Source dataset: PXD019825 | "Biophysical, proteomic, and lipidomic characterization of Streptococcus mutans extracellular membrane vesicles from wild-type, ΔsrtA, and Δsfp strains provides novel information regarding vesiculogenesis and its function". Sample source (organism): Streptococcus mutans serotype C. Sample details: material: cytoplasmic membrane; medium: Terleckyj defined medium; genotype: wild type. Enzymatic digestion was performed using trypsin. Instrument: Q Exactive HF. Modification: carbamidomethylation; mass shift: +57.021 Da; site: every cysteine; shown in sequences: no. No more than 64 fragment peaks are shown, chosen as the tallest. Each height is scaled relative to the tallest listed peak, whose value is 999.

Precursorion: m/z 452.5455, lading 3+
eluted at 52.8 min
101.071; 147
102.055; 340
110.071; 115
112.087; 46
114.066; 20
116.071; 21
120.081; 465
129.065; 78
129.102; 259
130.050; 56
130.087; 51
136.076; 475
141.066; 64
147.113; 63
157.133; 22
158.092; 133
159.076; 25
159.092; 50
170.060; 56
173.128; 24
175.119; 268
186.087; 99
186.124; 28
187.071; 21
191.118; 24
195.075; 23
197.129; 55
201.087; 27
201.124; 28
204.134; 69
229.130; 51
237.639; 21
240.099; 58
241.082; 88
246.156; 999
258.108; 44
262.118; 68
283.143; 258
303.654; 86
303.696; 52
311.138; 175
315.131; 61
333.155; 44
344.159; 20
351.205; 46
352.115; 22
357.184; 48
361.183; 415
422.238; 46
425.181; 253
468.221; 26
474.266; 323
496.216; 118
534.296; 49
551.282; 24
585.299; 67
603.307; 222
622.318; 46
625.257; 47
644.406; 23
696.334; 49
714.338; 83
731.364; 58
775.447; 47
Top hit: YFNAEQELDAR, probability 0.99
Chemical formula: C59H86N16O21 | Calculated monoisotopic mass: 1354.6153 Da | Precursor error: -0.5 ppm | Backbone bonds with an ion: 9 of 10
Marked peaks:
- 246.156: y2
- 136.076: imm Y
- 120.081: imm F
- 361.183: y3
- 102.055: imm E
- 474.266: y4
- 175.119: y1
- 283.143: a2
- 425.181: b3
- 603.307: y5
- 311.138: b2
- 101.071: imm Q
- 158.092: y1-NH3
- 496.216: b4
- 186.087: int. NA
- 714.338: y6-NH3
- 262.118: int. FN
- 585.299: y5-H2O
- 315.131: int. NAE
- 240.099: int. EQ-H2O
- 731.364: y6
- 229.130: y2-NH3
- 357.184: y6-H2O²⁺
- 625.257: b5
- 112.087: imm R-NH3
- 258.108: int. EQ
- 333.155: int. FNA
- 201.087: int. AE
- 468.221: a4
- 159.076: int. DA-CO
- 237.639: y4²⁺
- 187.071: int. DA
- 344.159: y3-NH3